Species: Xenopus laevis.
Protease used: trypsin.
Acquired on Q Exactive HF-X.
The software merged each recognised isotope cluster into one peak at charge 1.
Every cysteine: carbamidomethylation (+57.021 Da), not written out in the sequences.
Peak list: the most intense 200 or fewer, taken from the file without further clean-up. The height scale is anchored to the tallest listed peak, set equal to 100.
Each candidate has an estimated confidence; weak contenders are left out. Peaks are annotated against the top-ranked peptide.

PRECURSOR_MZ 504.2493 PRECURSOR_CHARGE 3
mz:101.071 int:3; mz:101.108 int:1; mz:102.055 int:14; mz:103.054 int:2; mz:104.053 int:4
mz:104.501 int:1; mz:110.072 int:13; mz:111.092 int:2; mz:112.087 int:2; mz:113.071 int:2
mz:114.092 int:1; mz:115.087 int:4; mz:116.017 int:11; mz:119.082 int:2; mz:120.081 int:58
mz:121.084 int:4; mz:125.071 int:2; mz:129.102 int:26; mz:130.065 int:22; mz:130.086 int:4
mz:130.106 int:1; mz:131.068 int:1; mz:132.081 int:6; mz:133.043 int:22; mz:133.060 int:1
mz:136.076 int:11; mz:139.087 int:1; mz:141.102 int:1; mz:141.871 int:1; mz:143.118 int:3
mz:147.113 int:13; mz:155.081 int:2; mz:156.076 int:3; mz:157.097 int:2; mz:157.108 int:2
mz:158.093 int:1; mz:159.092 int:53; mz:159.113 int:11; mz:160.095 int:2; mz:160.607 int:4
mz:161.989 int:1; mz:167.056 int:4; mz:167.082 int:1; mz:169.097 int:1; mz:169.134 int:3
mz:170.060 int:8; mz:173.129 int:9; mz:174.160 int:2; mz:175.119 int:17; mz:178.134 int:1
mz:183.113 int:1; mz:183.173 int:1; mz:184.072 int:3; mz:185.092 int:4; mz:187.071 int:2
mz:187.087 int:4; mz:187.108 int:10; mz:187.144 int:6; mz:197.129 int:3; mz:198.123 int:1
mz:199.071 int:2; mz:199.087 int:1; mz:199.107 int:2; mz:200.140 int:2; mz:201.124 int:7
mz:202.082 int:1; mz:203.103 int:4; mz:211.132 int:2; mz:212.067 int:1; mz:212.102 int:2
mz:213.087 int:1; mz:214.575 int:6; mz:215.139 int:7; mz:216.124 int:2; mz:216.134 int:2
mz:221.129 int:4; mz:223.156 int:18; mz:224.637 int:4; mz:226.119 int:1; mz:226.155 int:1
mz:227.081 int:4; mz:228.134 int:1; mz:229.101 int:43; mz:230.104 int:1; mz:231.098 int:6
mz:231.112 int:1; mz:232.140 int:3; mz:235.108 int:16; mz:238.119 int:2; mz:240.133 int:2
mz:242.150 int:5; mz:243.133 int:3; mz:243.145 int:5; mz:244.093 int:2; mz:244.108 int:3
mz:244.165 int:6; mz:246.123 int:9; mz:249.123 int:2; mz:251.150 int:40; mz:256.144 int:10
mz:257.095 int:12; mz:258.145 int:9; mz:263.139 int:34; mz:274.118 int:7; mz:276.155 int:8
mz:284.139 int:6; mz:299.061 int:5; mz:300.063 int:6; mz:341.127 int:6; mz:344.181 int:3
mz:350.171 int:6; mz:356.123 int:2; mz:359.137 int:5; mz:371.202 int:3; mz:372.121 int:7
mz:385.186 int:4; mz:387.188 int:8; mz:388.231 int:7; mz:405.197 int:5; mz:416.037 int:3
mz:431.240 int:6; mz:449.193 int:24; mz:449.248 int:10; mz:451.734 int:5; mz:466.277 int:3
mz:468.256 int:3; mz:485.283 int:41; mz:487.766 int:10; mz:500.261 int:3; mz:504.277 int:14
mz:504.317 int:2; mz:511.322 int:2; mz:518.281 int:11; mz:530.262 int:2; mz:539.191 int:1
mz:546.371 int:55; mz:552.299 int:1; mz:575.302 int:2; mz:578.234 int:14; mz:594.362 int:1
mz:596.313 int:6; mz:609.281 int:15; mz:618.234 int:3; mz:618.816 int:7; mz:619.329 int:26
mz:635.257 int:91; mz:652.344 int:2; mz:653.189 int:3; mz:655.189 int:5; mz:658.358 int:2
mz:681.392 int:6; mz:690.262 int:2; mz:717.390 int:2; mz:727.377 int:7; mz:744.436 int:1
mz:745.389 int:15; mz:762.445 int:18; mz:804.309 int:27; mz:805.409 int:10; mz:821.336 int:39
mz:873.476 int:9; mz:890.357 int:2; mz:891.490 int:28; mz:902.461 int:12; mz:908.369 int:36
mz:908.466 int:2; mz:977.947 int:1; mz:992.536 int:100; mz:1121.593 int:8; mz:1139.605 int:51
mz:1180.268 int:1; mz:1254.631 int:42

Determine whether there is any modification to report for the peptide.
The answer is no.

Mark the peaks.
147.113	y_1
276.155	y_2
405.197	y_3
203.103	y_3^2
518.281	y_4
619.329	y_5
805.409	y_6
902.461	y_7
451.734	y_7^2
251.150	b_2
449.248	b_4
609.281	b_5
129.102	y_1-18
130.086	y_1-17
258.145	y_2-18
387.188	y_3-18
431.240	b_4-18
216.124	b_4-18^2
223.156	a_2
101.108	imm K
102.055	imm E
110.072	imm H
133.043	imm C(cam)
159.092	imm W
130.106	y_1-18 isotope
160.095	imm W isotope

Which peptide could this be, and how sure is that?
1. HLPTCPWTIEEK (prob. 0.99)

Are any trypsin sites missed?
There are none.

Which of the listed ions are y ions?
y1, y2, y3, y4, y5, y6 and y7.

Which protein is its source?
Cystatin domain-containing protein (XELAEV_18029648mg, A0A974HHY9), residues 450 to 461 (shared; other genes: 3).

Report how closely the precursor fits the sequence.
The theoretical m/z is 504.2501, which gives an error of -1.7 ppm.